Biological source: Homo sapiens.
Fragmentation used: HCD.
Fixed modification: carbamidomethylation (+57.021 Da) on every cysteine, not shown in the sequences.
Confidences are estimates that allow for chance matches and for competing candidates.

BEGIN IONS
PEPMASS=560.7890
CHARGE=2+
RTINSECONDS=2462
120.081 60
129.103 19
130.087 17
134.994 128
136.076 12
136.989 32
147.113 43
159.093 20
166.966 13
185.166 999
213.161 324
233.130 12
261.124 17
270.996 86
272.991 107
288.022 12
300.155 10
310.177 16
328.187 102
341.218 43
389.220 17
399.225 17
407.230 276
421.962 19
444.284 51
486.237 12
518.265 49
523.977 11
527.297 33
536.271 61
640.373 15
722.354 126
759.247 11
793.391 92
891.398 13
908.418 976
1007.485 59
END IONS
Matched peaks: 147.113 y1 | 310.177 y2 | 407.230 y3 | 536.271 y4 | 722.354 y5 | 793.391 y6 | 908.418 y7 | 1007.485 y8 | 213.161 b2 | 328.187 b3 | 399.225 b4 | 129.103 y1-H2O | 130.087 y1-NH3 | 389.220 y3-H2O | 518.265 y4-H2O | 891.398 y7-NH3 | 185.166 a2 | 233.130 int PY-CO | 261.124 int PY | 136.076 Y immonium | 159.093 W immonium
Interpretation: LVDAWEPYK (0.99)
Mods: none
Formula: C54H77N11O15
Precursor error: +3.0 ppm
Explained intensity: 84%
Source protein: WASH complex subunit 5 (WASHC5, Q12768)
Measured neutral mass: 1119.563 Da
Stretches of unproven order: none